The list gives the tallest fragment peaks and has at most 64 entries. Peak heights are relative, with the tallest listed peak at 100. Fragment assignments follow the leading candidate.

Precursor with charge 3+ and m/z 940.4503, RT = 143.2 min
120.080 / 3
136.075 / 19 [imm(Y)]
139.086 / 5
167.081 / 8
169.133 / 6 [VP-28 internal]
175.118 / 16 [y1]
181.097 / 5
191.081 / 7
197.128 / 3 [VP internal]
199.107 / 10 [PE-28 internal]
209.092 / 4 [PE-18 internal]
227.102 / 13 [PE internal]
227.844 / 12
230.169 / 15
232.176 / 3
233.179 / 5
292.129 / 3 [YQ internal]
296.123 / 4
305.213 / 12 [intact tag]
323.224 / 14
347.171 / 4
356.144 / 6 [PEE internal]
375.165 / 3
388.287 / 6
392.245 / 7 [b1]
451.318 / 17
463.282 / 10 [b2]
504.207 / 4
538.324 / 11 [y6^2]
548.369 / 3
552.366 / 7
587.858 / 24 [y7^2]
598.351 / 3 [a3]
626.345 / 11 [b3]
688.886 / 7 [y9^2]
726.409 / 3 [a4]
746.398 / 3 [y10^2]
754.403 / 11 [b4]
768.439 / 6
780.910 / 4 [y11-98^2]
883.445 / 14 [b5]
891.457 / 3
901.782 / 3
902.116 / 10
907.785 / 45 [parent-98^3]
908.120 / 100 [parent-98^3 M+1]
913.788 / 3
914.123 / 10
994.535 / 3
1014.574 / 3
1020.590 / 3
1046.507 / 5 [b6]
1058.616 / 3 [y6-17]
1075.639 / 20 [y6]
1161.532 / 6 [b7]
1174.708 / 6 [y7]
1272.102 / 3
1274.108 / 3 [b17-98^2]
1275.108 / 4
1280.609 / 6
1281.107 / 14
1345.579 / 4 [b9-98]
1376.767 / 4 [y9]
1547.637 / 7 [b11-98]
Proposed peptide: (+304.21)-SAYQEYDS(+79.97)DSDVPEELK(+304.21)R
Confidence in the match: 99%
Mods: a TMTpro tag on the N-terminus, phosphorylation on S8 and a TMTpro tag on K17
Theoretical neutral mass: 2818.3195 Da
Matched intensity: 67%
Cleavages seen: 12 of 17
From protein: Syndetin (VPS50, Q96JG6)
Protein's organism: Homo sapiens

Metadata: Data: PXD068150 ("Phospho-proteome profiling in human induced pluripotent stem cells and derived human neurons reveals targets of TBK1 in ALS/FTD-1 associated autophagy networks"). Species of origin: Homo sapiens. Sample details: method: TMTpro 18-plex, Orbitrap HCD MS2. Protease for the digest: trypsin. MS2 fragmentation method: HCD.